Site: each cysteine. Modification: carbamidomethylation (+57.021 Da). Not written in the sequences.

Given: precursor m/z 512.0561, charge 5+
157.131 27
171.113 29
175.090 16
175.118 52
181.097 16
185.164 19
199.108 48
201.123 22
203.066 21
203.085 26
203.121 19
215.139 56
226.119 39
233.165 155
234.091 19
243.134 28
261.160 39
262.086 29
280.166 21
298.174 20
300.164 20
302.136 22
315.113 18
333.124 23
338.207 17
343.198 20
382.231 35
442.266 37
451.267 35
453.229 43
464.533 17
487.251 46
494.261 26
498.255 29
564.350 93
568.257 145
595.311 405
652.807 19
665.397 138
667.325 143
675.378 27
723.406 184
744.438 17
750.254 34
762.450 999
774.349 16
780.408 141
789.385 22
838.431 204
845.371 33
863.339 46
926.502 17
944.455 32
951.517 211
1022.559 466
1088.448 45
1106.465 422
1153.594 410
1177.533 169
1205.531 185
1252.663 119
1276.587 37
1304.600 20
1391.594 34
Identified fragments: internal MA-CO = 175.090, y1+ = 175.118, y4+++ = 199.108, internal MA = 203.085, a2+ = 234.091, b2+ = 262.086, b3-H2O+ = 315.113, b3+ = 333.124, internal KDV = 343.198, internal EAIK = 442.266, y3+ = 498.255, y4+ = 595.311, b12++ = 652.807, y5+ = 723.406, b7+ = 750.254, y6+ = 838.431, b8+ = 863.339, y7+ = 951.517, y8+ = 1022.559, b10-H2O+ = 1088.448, b10+ = 1106.465, y9+ = 1153.594, a11+ = 1177.533, b11+ = 1205.531, y10+ = 1252.663, b12+ = 1304.600
Shortlist:
1) CTACGEAIKDVVVMALDKPWHR: confident
Modified residues: only the fixed ones
Molecular formula: C110H178N32O32S3
Calculated monoisotopic mass: 2555.2447 Da
Precursor mass error: -0.2 ppm
Share of listed intensity explained: 55%
Bonds covered: 15 of 21
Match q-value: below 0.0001
Neutral mass: 2555.244 Da
Residues whose order the peaks leave open: C1-T2, C4-A7, K9-D10, W20-H21

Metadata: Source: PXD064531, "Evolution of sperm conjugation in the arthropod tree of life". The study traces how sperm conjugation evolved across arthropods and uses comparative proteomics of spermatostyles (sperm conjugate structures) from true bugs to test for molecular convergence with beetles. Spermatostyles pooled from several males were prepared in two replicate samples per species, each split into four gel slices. Experimental condition: organism: Cuerna striata; material: spermatostyles (pooled from several males); extract: SDS-PAGE gel slice, in-gel tryptic digest; fraction: gel slice 3. Protease used: trypsin. MS/MS acquired on Orbitrap Fusion Lumos.